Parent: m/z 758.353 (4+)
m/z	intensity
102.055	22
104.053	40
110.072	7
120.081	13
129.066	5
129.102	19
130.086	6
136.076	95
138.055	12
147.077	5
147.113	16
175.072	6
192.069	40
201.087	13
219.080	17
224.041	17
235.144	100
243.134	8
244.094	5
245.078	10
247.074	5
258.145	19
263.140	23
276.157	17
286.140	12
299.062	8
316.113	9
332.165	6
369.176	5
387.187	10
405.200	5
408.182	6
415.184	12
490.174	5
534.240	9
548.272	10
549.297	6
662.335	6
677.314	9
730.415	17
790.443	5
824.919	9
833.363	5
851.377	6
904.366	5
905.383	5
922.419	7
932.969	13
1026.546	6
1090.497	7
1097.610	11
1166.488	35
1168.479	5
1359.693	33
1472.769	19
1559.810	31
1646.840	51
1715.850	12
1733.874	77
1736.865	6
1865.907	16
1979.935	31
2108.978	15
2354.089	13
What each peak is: 147.113: y1 +K; 276.157: y2 +E; 405.200: y3 +E; 534.240: y4 +E; 662.335: y5 +K; 790.443: y6 +K; 1026.546: y8 +HV; 1097.610: y9 +A; 549.297: y9^2+; 1359.693: y11 +FD; 1472.769: y12 +L; 1559.810: y13 +S; 1646.840: y14 +S; 1733.874: y15 +S; 932.969: y16^2+ +M; 1979.935: y17 +D; 2108.978: y18 +E; 1090.497: y19^2+ +A; 2354.089: y21 +SS; 263.140: b2 +YV; 548.272: b5 +N[Deamidated]GL; 677.314: b6 +E; 851.377: b8 +SS; 922.419: b9 +A; 1166.488: b11 +ED; 129.102: y1-H2O; 130.086: y1-NH3; 258.145: y2-H2O; 387.187: y3-H2O; 1715.850: y15-H2O; 833.363: b8-H2O; 905.383: b9-NH3; 235.144: a2; 147.077: SS-CO internal; 175.072: SS internal; 201.087: AE internal; 219.080: MS internal; 243.134: LE internal; 245.078: ED internal; 247.074: DM internal; 286.140: N[Deamidated]GL internal; 316.113: AED internal; 415.184: N[Deamidated]GLE internal; 102.055: immonium E; 104.053: immonium M; 110.072: immonium H; 120.081: immonium F; 136.076: immonium Y
Matches:
1) YVN[Deamidated]GLESSAEDMSSSLFDAHVKKEEEK (good)
PTMs: deamidation on N3
Molecular formula: C129H200N32O50S
Calculated monoisotopic mass: 3029.3812 Da
Matched intensity: 84%
Bonds covered: 20 of 26
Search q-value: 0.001
Measured neutral mass: 3029.383 Da
Order taken from the database: Y1-V2, N3-L5, F17-D18, H20-V21

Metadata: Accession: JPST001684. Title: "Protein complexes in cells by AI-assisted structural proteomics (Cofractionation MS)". Derived from Bacillus subtilis subsp. subtilis str. 168. The sample: strain: 168. The enzyme used for digestion was trypsin. Acquired on Q Exactive.